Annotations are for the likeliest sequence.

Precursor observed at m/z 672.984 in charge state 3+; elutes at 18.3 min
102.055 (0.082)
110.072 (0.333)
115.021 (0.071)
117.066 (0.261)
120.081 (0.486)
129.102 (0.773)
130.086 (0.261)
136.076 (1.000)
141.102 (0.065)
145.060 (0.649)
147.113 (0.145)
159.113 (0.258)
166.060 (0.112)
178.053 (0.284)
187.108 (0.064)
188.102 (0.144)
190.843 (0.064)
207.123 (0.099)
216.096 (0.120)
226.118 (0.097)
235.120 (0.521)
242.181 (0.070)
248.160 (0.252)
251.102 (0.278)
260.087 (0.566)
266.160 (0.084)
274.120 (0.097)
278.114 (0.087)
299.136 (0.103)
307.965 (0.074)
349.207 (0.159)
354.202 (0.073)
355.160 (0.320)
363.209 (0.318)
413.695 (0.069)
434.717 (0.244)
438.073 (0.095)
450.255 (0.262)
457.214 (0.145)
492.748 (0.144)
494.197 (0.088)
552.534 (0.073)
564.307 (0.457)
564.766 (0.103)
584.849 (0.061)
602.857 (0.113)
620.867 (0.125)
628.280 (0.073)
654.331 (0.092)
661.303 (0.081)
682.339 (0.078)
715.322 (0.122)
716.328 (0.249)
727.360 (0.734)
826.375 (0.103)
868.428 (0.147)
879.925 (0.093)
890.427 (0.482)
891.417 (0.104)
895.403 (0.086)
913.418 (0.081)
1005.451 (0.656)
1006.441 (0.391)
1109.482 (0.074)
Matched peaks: 136.08: Y immonium; 129.10: y_1-H2O; 727.36: y_6; 1005.45: y_8; 145.06: b_2; 260.09: b_3; 235.12: internal-PH; 120.08: F immonium; 890.43: y_7; 110.07: H immonium; 450.26: y_4; 117.07: a_2; 130.09: y_1-NH3; 159.11: internal-SV-CO; 248.16: y_2; 349.21: y_3; 457.21: b_9(2+); 147.11: y_1; 188.10: internal-NT-CO; 216.10: internal-NT; 826.38: b_8; 207.12: internal-PH-CO; 654.33: internal-PHKGFS; 494.20: b_5; 278.11: internal-YN; 895.40: b_9-H2O; 266.16: internal-HK; 913.42: b_9; 661.30: b_7-H2O; 413.70: b_8(2+); 187.11: internal-SV
Top candidate: SGDPHKGFSVDYYNTTTK, 99%
PTMs: none
Elemental formula: C89H129N23O31
Theoretical neutral mass: 2015.9225 Da
Intensity explained: 65%
Organism: Homo sapiens
Observed mass: 2015.930 Da
Order taken from the database: S1-G2, P4-H5, K6-F8, Y13-N14

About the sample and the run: The specimen is from Homo sapiens. Sample details: material: ejaculated spermatozoa. The fragmentation method was HCD.